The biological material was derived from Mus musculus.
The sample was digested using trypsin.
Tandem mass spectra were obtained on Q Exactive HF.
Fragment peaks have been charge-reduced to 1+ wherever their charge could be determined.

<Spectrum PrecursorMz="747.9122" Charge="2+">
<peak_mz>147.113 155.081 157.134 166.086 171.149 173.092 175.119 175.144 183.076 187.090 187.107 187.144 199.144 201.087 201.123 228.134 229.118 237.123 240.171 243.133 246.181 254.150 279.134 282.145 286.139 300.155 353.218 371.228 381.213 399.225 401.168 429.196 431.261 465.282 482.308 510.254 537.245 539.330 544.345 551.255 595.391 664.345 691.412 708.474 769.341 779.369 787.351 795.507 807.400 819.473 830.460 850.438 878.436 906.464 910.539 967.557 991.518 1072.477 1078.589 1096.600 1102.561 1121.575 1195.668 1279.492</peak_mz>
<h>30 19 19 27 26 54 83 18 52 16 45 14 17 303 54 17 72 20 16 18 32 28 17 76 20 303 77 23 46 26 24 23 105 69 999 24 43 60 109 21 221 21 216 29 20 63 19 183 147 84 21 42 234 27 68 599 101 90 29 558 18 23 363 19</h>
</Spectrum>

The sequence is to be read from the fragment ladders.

The uncharged mass of the precursor at m/z 747.9122 (2+) is 1493.810 Da.

Stepping through the y ions from the C-terminus, beginning from water plus a proton (19.018):
y1 175.119: +156.101 = R
y 482.308: +307.189 = an unassigned stretch
y 595.391: +113.083 = L/I
y 708.474: +113.083 = L/I
y 795.507: +87.033 = S
y 910.539: +115.032 = D
y 967.557: +57.018 = G
y 1096.600: +129.043 = E
y 1195.668: +99.068 = V
Remaining mass between the last y ion and MH+: 299.15 = tentatively L/I + W, order unknown

b ions: N-terminus first, starting mass one proton (1.007):
b2 201.087: +200.080 = tentatively A + E, or C + P, order unknown
b3 300.155: +99.068 = V
b4 399.225: +99.070 = V
b 787.351: +388.126 = an unassigned stretch

That gives (200.080 Da)VVEGDSLL(307.189 Da)R; these steps do not settle the rest. Leu and Ile weigh the same, so both are written L.

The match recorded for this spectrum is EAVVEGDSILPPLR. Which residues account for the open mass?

- EA: calculated 200.080, observed 200.080
- PPL: calculated 307.190, observed 307.189
Peptide mass: 1493.809 Da (calculated).

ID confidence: near certain, 99%
Peak assignments: 171.149 = VV-CO internal, 173.092 = a2, 175.119 = y1, 183.076 = b2-H2O, 199.144 = VV internal, 201.087 = b2, 201.123 = SI internal, 229.118 = VE internal, 282.145 = b3-H2O, 286.139 = VEG internal, 300.155 = b3, 371.228 = a4, 381.213 = b4-H2O, 399.225 = b4, 401.168 = VEGD internal, 465.282 = y4-NH3, 482.308 = y4, 510.254 = b5-H2O, 595.391 = y5, 708.474 = y6, 769.341 = b8-H2O, 787.351 = b8, 795.507 = y7, 910.539 = y8, 967.557 = y9, 1078.589 = y10-H2O, 1096.600 = y10, 1195.668 = y11